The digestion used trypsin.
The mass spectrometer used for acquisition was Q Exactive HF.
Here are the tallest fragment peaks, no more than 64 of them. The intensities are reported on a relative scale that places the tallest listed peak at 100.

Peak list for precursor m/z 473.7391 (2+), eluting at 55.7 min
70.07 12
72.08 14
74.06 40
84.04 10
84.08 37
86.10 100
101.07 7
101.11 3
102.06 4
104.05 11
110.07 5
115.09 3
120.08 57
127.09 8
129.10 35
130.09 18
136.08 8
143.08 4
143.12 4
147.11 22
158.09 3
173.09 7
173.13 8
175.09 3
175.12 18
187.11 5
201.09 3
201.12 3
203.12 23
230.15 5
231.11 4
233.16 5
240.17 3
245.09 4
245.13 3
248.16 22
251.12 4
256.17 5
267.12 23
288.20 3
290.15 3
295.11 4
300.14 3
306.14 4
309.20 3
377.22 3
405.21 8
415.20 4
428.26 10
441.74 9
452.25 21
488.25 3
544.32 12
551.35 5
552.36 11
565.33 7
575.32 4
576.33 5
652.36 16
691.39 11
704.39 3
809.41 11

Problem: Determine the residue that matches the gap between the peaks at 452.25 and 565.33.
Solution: Gap 113.08: leucine or isoleucine (L/I), residue mass 113.08.

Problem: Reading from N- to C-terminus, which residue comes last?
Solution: Lysine (K)

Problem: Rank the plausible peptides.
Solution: M(ox)FSIGFTK
Estimated confidence: 0.99

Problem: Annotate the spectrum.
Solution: 74.06 [imm(T)], 84.08 [imm(K-NH3)], 86.10 [imm(L/I)], 101.11 [imm(K)], 104.05 [imm(M)], 120.08 [imm(F)], 129.10 [y1-H2O], 130.09 [y1-NH3], 147.11 [y1], 173.13 [int. SI-CO], 201.12 [int. SI], 230.15 [y2-H2O], 231.11 [b2-CH4SO], 248.16 [y2], 267.12 [a2], 295.11 [b2], 306.14 [int. GFT], 377.22 [y3-H2O], 405.21 [int. FSIG], 441.74 [p-CH4SO^2], 452.25 [y4], 488.25 [b5-CH4SO], 565.33 [y5], 652.36 [y6]